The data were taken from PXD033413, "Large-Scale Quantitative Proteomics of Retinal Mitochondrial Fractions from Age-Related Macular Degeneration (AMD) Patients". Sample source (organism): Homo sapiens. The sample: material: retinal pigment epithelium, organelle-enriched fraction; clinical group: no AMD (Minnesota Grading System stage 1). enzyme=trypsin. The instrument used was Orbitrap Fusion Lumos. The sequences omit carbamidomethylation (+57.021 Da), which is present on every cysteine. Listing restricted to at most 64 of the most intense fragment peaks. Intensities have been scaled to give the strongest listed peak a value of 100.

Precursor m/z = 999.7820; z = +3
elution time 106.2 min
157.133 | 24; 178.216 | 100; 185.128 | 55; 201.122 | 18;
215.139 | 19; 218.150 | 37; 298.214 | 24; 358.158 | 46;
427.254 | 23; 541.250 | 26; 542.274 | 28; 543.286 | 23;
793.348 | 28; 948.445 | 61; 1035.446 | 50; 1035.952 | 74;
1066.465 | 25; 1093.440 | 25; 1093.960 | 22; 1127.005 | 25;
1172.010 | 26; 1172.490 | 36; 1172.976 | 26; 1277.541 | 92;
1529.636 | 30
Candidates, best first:
  LALEDISADPEDTVGGHPSWSGWEDDAK [good, 90%]
Modified residues: none
Chemical formula: C130H189N33O49
Calculated mass: 2996.3312 Da
Mass error: -2.3 ppm
Intensity explained: 50%
Backbone bonds with an ion: 7 of 27
Organism: Homo sapiens
Observed mass: 2996.324 Da
Ions assigned: 1277.541 y11 | 1035.952 y19^2 M+1 | 185.128 b2 | 1035.446 y19^2 | 358.158 int LED | 218.150 y2 | 542.274 b5 | 298.214 b3 | 157.133 a2 | 427.254 b4 | 201.122 y2-NH3